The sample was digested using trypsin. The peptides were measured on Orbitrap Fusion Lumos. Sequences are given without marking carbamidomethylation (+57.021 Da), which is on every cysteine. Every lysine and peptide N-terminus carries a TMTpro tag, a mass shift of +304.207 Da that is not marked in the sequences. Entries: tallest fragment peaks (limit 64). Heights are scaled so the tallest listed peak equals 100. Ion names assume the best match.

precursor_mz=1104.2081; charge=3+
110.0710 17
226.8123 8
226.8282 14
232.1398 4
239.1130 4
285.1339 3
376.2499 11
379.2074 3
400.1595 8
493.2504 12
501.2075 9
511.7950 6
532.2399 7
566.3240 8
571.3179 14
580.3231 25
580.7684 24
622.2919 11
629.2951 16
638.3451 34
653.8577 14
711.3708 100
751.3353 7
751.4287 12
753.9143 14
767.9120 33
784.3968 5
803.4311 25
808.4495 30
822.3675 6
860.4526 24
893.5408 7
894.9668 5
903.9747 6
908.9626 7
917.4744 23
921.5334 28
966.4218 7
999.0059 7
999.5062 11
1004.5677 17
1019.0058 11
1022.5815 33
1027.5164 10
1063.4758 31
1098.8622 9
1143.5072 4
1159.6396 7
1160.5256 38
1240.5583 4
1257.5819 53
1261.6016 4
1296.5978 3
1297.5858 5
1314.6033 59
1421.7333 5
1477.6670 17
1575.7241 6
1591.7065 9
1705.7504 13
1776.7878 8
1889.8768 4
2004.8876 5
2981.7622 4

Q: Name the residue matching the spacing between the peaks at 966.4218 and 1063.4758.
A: gap=97.0540; residue=proline (P); residue mass=97.0528

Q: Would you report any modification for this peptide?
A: No.

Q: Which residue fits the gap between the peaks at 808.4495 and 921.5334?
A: Between the peaks lies a gap of 113.0839, matching leucine or isoleucine (L/I), for which the residue mass is 113.0841.

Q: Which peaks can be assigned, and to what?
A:
y2 +GR 232.1398
y3 +F 379.2074
y4 +N 493.2504
y5 +E 622.2919
y6 +E 751.3353
y7 +A 822.3675
y9 +GS 966.4218
y10 +P 1063.4758
y10++ 532.2399
y11 +P 1160.5256
y11++ 580.7684
y12 +P 1257.5819
y12++ 629.2951
y13 +G 1314.6033
y14 +Y 1477.6670
y15 +N 1591.7065
y16 +N 1705.7504
y17 +A 1776.7878
y18 +L 1889.8768
y19 +D 2004.8876
b1 +A 376.2499
b3 +FD 638.3451
b4 +L 751.4287
b5 +G 808.4495
b6 +I 921.5334
b7 +T 1022.5815
b8 +H 1159.6396
b8++ 580.3231
b9++ +F 653.8577
b10 +D 1421.7333
b10++ 711.3708
b11++ +L 767.9120
b12++ +A 803.4311
b13++ +N 860.4526
b14++ +N 917.4744
b15++ +Y 999.0059
b16++ +G 1027.5164
y11-NH3 1143.5072
y12-NH3 1240.5583
y13-H2O 1296.5978
y13-NH3 1297.5858
b7-H2O 1004.5677
b8-H2O++ 571.3179
b14-NH3++ 908.9626
b16-NH3++ 1019.0058
a6 893.5408
int TH 239.1130
int HF 285.1339
int HFD 400.1595
int THFD 501.2075
imm(H) 110.0710
b15++ 13C 999.5062

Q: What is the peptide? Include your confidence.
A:
- AFDLGITHFDLANNYGPPPGSAEENFGR - firm

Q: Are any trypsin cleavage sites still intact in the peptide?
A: The peptide contains none.

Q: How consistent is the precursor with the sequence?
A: Since the calculated m/z is 1104.2078, the error works out to +0.3 ppm.

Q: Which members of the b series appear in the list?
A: b1, b3, b4, b5, b6, b7, b8, b9, b10, b11, b12, b13, b14, b15 and b16.